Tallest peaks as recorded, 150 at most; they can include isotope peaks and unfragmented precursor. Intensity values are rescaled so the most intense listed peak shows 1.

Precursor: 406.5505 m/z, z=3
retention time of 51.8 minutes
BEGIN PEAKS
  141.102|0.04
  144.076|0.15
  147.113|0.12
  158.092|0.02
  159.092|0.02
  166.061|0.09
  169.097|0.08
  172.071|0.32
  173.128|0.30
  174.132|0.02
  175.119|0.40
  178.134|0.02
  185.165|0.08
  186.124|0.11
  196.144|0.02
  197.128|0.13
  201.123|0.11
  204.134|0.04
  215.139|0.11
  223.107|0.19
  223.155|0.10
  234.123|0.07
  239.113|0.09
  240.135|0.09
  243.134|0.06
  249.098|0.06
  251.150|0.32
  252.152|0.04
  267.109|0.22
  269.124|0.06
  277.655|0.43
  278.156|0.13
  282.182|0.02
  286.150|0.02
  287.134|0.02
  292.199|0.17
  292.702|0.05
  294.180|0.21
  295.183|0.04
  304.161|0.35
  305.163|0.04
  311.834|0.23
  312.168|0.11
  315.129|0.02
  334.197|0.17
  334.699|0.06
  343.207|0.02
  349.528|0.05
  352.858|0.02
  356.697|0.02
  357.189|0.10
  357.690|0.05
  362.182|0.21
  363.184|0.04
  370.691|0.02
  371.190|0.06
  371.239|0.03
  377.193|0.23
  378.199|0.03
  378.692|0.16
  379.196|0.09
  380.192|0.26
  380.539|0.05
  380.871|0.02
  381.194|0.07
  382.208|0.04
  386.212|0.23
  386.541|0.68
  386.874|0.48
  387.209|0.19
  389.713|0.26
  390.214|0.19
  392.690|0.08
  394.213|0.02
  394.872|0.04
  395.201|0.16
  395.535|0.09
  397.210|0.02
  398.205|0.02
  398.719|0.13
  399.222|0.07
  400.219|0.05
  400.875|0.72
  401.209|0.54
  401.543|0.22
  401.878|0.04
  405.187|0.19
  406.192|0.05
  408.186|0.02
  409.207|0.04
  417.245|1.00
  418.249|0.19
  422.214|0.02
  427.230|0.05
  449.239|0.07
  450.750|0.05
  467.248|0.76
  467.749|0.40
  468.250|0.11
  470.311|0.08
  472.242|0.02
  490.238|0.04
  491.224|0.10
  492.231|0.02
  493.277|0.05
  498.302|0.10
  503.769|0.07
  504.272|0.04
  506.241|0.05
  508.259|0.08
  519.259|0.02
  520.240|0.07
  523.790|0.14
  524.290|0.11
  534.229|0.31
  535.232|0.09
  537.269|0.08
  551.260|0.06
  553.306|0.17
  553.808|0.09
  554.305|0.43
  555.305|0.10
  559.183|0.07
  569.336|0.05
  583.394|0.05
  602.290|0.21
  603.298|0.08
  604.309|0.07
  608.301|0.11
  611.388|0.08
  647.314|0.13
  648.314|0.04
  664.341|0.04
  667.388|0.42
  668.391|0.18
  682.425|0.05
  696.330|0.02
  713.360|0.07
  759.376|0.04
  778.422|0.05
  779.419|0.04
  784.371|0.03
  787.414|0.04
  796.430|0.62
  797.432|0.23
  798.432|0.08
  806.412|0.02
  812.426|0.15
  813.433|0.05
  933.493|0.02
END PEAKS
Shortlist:
* [+43.0058]-QLHELHLER: 99%
Molecular formula: C52H84N18O16 | Calculated monoisotopic mass: 1216.6313 Da | Mass error: -1.3 ppm | Explained intensity: 61% | Cleavages seen: 8 of 8 | Protein match: Unconventional myosin-Ig (MYO1G, B0I1T2) | Taxon: Homo sapiens | Observed mass: 1216.630 Da | Order not fixed by the main ion series: none
Explained peaks:
mz,ion
144.076,a1
158.092,y1-NH3
172.071,b1
175.119,y1
215.139,int(EL-CO)
223.155,int(LH-CO)
239.113,int(HE-CO)
243.134,int(EL)
249.098,int(HE-H2O)
251.150,int(LH)
252.152,int(LH) iso1
267.109,int(HE)
277.655,y4(2+)
278.156,y4(2+) iso1
286.150,y2-H2O
287.134,y2-NH3
304.161,y2
305.163,y2 iso1
311.834,y7(3+)
312.168,y7(3+) iso1
334.197,y5(2+)
334.699,y5(2+) iso1
349.528,y8(3+)
362.182,int(LHE-H2O)
363.184,int(LHE-H2O) iso1
380.192,int(LHE)
381.194,int(LHE) iso1
389.713,y6-H2O(2+)
390.214,y6-H2O(2+) iso1
392.690,b6-NH3(2+)
398.719,y6(2+)
399.222,y6(2+) iso1
400.219,y3-NH3
400.875,p-NH3(3+)
401.209,p-NH3(3+) iso1
401.543,p-NH3(3+) iso2
401.878,p-NH3(3+) iso3
417.245,y3
418.249,y3 iso1
422.214,b3
467.248,y7(2+)
467.749,y7(2+) iso1
468.250,y7(2+) iso2
493.277,int(LHEL)
523.790,y8(2+)
524.290,y8(2+) iso1
534.229,b4-NH3
535.232,b4-NH3 iso1
551.260,b4
554.305,y4
555.305,y4 iso1
647.314,b5-NH3
648.314,b5-NH3 iso1
664.341,b5
667.388,y5
668.391,y5 iso1
778.422,y6-H2O
779.419,y6-H2O iso1
784.371,b6-NH3
796.430,y6
797.432,y6 iso1
798.432,y6 iso2
933.493,y7

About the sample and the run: Sample: Homo sapiens. Experimental condition: strain: NB4; material: cells; medium: RPMI-1640; method: label-free nanoLC-MS/MS, Q Exactive, Top10 HCD. Digestion: trypsin. Spectra were acquired by HCD fragmentation.